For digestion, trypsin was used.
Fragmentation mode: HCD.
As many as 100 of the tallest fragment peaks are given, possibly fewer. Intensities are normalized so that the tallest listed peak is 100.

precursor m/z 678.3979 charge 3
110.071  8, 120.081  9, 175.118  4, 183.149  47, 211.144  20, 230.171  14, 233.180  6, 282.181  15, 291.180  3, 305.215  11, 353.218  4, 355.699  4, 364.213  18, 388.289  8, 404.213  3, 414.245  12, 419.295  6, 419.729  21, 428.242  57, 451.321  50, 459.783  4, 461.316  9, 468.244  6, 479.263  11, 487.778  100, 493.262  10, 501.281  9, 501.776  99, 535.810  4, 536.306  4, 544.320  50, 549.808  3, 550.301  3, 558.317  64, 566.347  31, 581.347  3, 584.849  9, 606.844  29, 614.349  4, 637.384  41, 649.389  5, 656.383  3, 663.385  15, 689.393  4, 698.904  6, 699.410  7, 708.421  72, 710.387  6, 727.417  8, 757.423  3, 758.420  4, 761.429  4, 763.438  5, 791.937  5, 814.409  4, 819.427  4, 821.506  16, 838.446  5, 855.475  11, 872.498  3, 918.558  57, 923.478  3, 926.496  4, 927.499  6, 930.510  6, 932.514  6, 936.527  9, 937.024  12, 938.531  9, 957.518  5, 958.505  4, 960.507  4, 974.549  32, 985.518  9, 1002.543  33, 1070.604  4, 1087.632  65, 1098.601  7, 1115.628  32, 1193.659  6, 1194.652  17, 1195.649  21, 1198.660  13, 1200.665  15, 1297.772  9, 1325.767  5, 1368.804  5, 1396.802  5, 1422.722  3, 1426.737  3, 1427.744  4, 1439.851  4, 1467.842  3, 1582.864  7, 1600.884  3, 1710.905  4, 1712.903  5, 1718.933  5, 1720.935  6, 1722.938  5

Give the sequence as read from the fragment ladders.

The precursor ion at m/z 678.3979 carries charge 3+, so its neutral mass is 2032.172 Da.

Start at 19.018 (water plus a proton) and follow the y series from the C-terminus:
y1 451.321: +432.303 = K(+304.21)
y2 566.347: +115.026 = D
y3 637.384: +71.037 = A
y4 708.421: +71.037 = A
y5 821.506: +113.085 = L/I
y6 918.558: +97.052 = P
Intact peptide (MH+) less the final y ion: 1114.62 = residues left unassigned

b ions read from the N-terminal end; the starting point is a proton (1.007):
b1 461.316: +460.309 = R with the terminal +304.21
b3 727.417: +266.101 = a gap (could be E + H, in either order)
b4 855.475: +128.058 = Q
b5 1002.543: +147.068 = F
b6 1115.628: +113.085 = L/I
b8 1325.767: +210.139 = a gap (could be L/I + P, in either order)
b9 1396.802: +71.035 = A
b10 1467.842: +71.040 = A
b11 1582.864: +115.022 = D
Whole peptide (MH+, less water) minus the last b ion: 432.30 = K(+304.21)

These singly charged ions give only part of the sequence: [TMTpro]-R<266.101>QFLPLAADK[TMTpro]. Any L could be I.

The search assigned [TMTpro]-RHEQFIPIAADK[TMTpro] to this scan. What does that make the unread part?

Gap 266.101 -> HE (266.102)
The whole peptide comes to 2032.171 Da, against 2032.172 measured.

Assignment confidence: very high, 99%
Annotated peaks:
  110.071 Imm-H
  120.081 Imm-F
  183.149 internal IP-CO
  211.144 internal IP
  282.181 internal PIA
  291.180 b2-NH3²⁺
  305.215 whole tag
  353.218 internal PIAA
  355.699 b3-NH3²⁺
  364.213 b3²⁺
  419.729 b4-NH3²⁺
  428.242 b4²⁺
  451.321 y1
  459.783 y6²⁺
  461.316 b1
  468.244 internal PIAAD
  493.262 b5-NH3²⁺
  501.776 b5²⁺
  549.808 b6-NH3²⁺
  558.317 b6²⁺
  566.347 y2
  581.347 b2-NH3
  606.844 b7²⁺
  637.384 y3
  663.385 b8²⁺
  698.904 b9²⁺
  699.410 b9²⁺+i
  708.421 y4
  710.387 b3-NH3
  727.417 b3
  791.937 b11²⁺
  821.506 y5
  838.446 b4-NH3
  855.475 b4
  918.558 y6
  974.549 a5
  985.518 b5-NH3
  1002.543 b5
  1087.632 a6
  1098.601 b6-NH3
  1115.628 b6
  1195.649 b7-NH3
  1297.772 a8
  1325.767 b8
  1368.804 a9
  1396.802 b9
  1439.851 a10
  1467.842 b10
  1582.864 b11